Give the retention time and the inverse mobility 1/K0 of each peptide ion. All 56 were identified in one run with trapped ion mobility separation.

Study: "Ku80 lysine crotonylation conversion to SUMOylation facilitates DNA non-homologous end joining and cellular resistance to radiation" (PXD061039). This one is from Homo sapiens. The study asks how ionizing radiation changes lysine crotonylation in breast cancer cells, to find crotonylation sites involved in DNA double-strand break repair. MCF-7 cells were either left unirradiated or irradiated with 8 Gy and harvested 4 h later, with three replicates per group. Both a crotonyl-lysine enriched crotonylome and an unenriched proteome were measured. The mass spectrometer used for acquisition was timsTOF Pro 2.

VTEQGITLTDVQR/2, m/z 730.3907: 27.9 min, 1/K0 1.009
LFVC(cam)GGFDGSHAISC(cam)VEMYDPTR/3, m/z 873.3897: 61.6 min, 1/K0 0.979
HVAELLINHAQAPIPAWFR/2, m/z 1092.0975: 61.8 min, 1/K0 1.324
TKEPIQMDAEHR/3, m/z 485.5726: 6.3 min, 1/K0 0.801
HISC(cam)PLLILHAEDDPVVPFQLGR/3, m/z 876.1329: 71.8 min, 1/K0 0.997
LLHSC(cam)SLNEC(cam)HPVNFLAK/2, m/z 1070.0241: 30.7 min, 1/K0 1.268
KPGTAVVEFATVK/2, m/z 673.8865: 22.3 min, 1/K0 0.988
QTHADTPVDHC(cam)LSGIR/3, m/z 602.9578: 13.4 min, 1/K0 0.888
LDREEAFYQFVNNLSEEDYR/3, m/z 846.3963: 68.7 min, 1/K0 0.975
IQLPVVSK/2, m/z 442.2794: 30.7 min, 1/K0 0.787
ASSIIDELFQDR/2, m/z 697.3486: 68.8 min, 1/K0 0.973
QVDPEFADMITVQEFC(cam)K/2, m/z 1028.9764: 68.1 min, 1/K0 1.179
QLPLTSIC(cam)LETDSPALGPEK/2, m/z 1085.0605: 64.0 min, 1/K0 1.246
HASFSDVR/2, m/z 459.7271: 2.2 min, 1/K0 0.830
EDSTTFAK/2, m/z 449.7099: 2.6 min, 1/K0 0.796
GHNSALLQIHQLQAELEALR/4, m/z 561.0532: 64.4 min, 1/K0 0.847
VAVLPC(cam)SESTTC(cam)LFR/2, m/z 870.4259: 50.7 min, 1/K0 1.111
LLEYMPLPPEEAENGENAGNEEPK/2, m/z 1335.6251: 54.9 min, 1/K0 1.327
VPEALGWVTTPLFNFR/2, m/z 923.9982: 83.9 min, 1/K0 1.142
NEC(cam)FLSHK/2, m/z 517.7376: 5.8 min, 1/K0 0.834
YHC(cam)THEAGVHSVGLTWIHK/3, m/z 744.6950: 16.6 min, 1/K0 1.007
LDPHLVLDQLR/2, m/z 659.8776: 49.9 min, 1/K0 0.990
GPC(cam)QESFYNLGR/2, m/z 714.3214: 29.0 min, 1/K0 0.981
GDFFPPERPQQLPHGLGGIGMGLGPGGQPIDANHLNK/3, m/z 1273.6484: 59.0 min, 1/K0 1.129
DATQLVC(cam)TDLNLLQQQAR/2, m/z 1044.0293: 71.8 min, 1/K0 1.231
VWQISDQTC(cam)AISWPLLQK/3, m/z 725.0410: 77.4 min, 1/K0 0.985
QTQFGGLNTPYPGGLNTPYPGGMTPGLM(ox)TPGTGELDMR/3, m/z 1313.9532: 75.2 min, 1/K0 1.144
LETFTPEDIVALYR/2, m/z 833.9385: 76.2 min, 1/K0 1.094
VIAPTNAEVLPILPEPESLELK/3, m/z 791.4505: 79.5 min, 1/K0 0.957
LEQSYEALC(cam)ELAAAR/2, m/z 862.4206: 50.8 min, 1/K0 1.089
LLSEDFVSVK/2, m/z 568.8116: 40.2 min, 1/K0 0.925
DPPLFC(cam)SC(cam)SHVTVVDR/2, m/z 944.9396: 35.9 min, 1/K0 1.171
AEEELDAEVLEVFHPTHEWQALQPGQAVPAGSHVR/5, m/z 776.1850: 67.7 min, 1/K0 1.043
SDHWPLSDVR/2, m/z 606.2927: 24.6 min, 1/K0 0.949
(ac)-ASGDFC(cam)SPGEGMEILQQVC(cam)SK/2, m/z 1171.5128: 73.5 min, 1/K0 1.269
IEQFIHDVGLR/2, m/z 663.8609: 34.8 min, 1/K0 0.984
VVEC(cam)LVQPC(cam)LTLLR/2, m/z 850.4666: 64.7 min, 1/K0 1.113
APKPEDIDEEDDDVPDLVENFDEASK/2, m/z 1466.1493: 59.2 min, 1/K0 1.352
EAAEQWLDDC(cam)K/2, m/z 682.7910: 26.8 min, 1/K0 0.966
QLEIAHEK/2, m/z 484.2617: 3.8 min, 1/K0 0.853
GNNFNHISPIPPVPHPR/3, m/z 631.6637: 28.9 min, 1/K0 0.854
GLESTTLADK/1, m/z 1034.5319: 11.9 min, 1/K0 1.156
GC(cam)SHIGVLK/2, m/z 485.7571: 6.3 min, 1/K0 0.847
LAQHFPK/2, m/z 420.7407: 4.9 min, 1/K0 0.786
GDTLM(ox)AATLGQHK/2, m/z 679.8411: 16.1 min, 1/K0 1.012
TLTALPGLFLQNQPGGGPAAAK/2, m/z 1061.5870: 67.7 min, 1/K0 1.233
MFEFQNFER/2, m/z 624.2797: 46.2 min, 1/K0 0.933
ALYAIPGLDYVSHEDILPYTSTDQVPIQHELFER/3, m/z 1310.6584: 79.6 min, 1/K0 1.239
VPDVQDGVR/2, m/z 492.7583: 10.9 min, 1/K0 0.823
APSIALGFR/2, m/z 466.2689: 36.2 min, 1/K0 0.832
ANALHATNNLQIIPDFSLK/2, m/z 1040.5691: 60.9 min, 1/K0 1.233
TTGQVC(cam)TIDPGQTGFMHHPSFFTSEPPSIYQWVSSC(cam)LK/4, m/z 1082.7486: 79.1 min, 1/K0 1.063
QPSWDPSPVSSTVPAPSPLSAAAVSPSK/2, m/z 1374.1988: 59.8 min, 1/K0 1.355
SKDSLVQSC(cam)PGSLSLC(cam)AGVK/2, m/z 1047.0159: 33.7 min, 1/K0 1.208
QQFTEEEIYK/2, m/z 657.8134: 22.6 min, 1/K0 0.981
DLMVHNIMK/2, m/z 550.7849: 26.5 min, 1/K0 0.898